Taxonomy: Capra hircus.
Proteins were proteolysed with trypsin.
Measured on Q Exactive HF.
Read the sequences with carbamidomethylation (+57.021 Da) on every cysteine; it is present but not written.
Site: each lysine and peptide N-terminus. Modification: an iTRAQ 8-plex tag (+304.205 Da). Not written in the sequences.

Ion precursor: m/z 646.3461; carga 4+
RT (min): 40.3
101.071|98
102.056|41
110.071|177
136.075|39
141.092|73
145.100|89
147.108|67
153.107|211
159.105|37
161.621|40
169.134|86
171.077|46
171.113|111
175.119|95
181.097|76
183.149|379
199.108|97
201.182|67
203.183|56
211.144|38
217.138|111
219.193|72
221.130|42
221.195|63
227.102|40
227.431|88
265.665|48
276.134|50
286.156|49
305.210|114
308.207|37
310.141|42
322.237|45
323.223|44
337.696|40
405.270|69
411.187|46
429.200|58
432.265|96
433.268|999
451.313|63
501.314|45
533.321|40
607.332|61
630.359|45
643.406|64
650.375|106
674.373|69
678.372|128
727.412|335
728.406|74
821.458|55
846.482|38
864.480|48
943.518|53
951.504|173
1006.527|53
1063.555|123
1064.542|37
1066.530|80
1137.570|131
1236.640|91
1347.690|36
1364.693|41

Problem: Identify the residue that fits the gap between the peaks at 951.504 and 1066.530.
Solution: Observed difference: 115.026. Matching residue: aspartate (D). Residue mass: 115.027.

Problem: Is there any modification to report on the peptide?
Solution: Negative.

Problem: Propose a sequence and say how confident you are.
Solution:
  QPIPTETFQVADSHPEVVQR | good

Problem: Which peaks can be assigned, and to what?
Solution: 101.071 [imm Q]; 102.056 [imm E]; 110.071 [imm H]; 171.113 [internal-VA]; 175.119 [y_1]; 181.097 [internal-PT-18]; 183.149 [internal-PI-28]; 199.108 [internal-PT]; 211.144 [internal-PI]; 227.102 [internal-PE]; 276.134 [internal-FQ]; 286.156 [y_2-17]; 429.200 [internal-PTET]; 433.268 [b_1]; 501.314 [y_4]; 630.359 [y_5]; 643.406 [b_3]; 727.412 [y_6]; 864.480 [y_7]; 951.504 [y_8]; 1066.530 [y_9]; 1137.570 [y_10]; 1236.640 [y_11]; 1364.693 [y_12]

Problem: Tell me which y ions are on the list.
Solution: y1, y4, y5, y6, y7, y8, y9, y10, y11 and y12.